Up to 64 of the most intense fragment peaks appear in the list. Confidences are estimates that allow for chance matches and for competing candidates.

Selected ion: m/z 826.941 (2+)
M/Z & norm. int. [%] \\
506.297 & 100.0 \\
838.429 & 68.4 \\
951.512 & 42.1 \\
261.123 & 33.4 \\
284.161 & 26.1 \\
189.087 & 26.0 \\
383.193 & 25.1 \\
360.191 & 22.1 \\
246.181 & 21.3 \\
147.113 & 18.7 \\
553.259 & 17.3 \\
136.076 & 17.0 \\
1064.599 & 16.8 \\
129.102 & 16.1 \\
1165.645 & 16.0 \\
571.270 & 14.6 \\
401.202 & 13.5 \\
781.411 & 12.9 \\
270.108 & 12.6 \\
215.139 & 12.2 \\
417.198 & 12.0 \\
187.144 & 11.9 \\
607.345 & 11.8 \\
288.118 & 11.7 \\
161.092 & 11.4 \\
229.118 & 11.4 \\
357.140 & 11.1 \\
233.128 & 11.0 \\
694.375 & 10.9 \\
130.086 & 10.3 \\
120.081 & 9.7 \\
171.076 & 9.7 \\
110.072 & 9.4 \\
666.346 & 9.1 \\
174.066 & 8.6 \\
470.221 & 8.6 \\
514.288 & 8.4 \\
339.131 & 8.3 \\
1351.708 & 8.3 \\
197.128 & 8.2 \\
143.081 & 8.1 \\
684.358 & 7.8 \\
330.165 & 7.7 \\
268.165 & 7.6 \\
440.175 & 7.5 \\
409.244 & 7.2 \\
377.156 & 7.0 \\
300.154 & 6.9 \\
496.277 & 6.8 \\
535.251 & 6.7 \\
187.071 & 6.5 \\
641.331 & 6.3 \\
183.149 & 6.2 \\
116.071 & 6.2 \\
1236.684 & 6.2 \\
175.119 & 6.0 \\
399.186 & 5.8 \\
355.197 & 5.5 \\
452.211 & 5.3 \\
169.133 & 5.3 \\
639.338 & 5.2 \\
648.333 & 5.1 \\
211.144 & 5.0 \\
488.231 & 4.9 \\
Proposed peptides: {"STIDATLLGSSTPYVK": 0.99}
Modified residues: none
Cleavages seen: 14 of 15
Precursor neutral mass: 1651.867 Da
Peaks accounted for: y1-18 129.10 | y1-17 130.09 | immonium Y 136.08 | y1 147.11 | a2 161.09 | b2-18 171.08 | int(DA) 187.07 | int(TI-28) 187.14 | b2 189.09 | int(TI-18) 197.13 | int(TI) 215.14 | int(ID) 229.12 | int(PY-28) 233.13 | y2 246.18 | int(PY) 261.12 | int(DAT-18) 270.11 | b3-18 284.16 | int(DAT) 288.12 | int(IDA) 300.15 | int(TID) 330.17 | int(PYV) 360.19 | b4-18 399.19 | int(TIDA) 401.20 | y3 409.24 | b4 417.20 | b5-18 470.22 | b5 488.23 | y4 506.30 | b6-18 571.27 | y5 607.35 | b7-18 684.36 | y6 694.38 | y7 781.41 | y8 838.43 | y9 951.51 | y10 1064.60 | y11 1165.65 | y12 1236.68 | y13 1351.71

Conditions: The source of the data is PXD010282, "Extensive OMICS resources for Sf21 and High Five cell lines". Organisms in this study: Spodoptera frugiperda and Trichoplusia ni. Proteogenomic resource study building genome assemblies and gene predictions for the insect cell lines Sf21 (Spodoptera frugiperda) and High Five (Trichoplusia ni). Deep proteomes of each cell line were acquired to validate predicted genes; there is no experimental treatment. Sample details: strain: Sf21; material: cells; extract: tryptic peptides, high pH reversed-phase prefractionated; method: MaxQuant Andromeda peak list, HCD FTMS. Digestion was done with trypsin. Fragment m/z values are singly charged equivalents where a charge could be assigned, and as recorded otherwise.